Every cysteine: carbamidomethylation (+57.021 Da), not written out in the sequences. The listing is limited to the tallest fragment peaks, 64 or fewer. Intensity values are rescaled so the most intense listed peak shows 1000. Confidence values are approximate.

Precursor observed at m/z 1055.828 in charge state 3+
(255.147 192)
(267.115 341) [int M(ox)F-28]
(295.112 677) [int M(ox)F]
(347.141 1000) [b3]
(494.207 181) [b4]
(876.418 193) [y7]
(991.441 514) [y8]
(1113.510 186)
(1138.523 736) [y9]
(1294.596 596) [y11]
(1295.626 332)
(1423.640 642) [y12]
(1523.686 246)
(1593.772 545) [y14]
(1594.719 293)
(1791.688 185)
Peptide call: AQM(ox)FSLDDANVHNIAVEGVFDDCQNLVK
P(correct): 0.90
Modified residues: oxidation on M3; Elemental formula: C135H209N37O47S2; Theoretical neutral mass: 3164.4543 Da; Explained intensity: 79%; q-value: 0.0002; Source protein: Threonine synthase (thrC, A0A4Y4B651); Protein positions: 173-200; Observed mass: 3164.462 Da; Stretches of unproven order: A1-M3, S5-I14, A15-V16, G18-V19, D22-K28

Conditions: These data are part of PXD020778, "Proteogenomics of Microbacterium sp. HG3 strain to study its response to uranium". The sample derives from Microbacterium sp. Sample details: strain: HG3. Enzymatic digestion was performed using trypsin. For these measurements the instrument was Q Exactive HF.